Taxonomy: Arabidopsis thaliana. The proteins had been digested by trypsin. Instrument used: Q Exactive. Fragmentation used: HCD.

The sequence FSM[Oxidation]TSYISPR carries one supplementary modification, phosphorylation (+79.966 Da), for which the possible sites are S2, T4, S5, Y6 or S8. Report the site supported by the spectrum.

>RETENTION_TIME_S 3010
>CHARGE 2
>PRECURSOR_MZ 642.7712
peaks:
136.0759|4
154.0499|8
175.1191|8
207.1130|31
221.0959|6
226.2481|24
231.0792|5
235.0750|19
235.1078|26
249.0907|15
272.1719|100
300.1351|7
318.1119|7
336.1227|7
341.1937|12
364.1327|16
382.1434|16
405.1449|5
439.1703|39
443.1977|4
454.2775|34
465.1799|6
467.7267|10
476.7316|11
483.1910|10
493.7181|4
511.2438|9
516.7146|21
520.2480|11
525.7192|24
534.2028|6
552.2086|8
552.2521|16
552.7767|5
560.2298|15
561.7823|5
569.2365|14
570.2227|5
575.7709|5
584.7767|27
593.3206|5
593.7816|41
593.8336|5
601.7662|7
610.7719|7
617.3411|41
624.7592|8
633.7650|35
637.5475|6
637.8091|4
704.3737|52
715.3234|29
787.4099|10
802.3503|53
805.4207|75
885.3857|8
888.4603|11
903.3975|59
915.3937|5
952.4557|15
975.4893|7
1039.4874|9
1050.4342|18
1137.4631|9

Agreement with y3 at 439.1703 and y4 at 552.2521 is found for S8 but not for Y6. The ion evidence from y3 at 439.1703, y4 at 552.2521 and y5 at 715.3234 matches a modified S8 and not a modification on S5. Ion(s) y3 at 439.1703, y5 at 715.3234 and y6 at 802.3503: match for S8, no match for T4. Localized to S8: FSM[Oxidation]TSYIS[Phospho]PR.

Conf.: very high, 99%
Fragment matches: [(175.1191, "y1"), (272.1719, "y2"), (439.1703, "y3"), (552.2521, "y4"), (715.3234, "y5"), (802.3503, "y6"), (903.3975, "y7"), (1050.4342, "y8"), (525.7192, "y8²⁺"), (1137.4631, "y9"), (569.2365, "y9²⁺"), (235.1078, "b2"), (382.1434, "b3"), (483.1910, "b4"), (570.2227, "b5"), (341.1937, "y3-H3PO4"), (454.2775, "y4-H3PO4"), (617.3411, "y5-H3PO4"), (704.3737, "y6-H3PO4"), (805.4207, "y7-H3PO4"), (885.3857, "y7-H2O"), (443.1977, "y7-H2O²⁺"), (952.4557, "y8-H3PO4"), (476.7316, "y8-H3PO4²⁺"), (493.7181, "y8-CH4SO²⁺"), (516.7146, "y8-H2O²⁺"), (1039.4874, "y9-H3PO4"), (520.2480, "y9-H3PO4²⁺"), (560.2298, "y9-H2O²⁺"), (364.1327, "b3-H2O"), (465.1799, "b4-H2O"), (552.2086, "b5-H2O"), (915.3937, "b8-H3PO4"), (207.1130, "a2"), (593.7816, "parent-H3PO4²⁺"), (610.7719, "parent-CH4SO²⁺"), (633.7650, "parent-H2O²⁺"), (221.0959, "int(M[Oxidation]T-CO)"), (231.0792, "int(M[Oxidation]T-H2O)"), (235.0750, "int(SM[Oxidation])"), (249.0907, "int(M[Oxidation]T)"), (318.1119, "int(SM[Oxidation]T-H2O)"), (336.1227, "int(SM[Oxidation]T)"), (136.0759, "Y immonium")]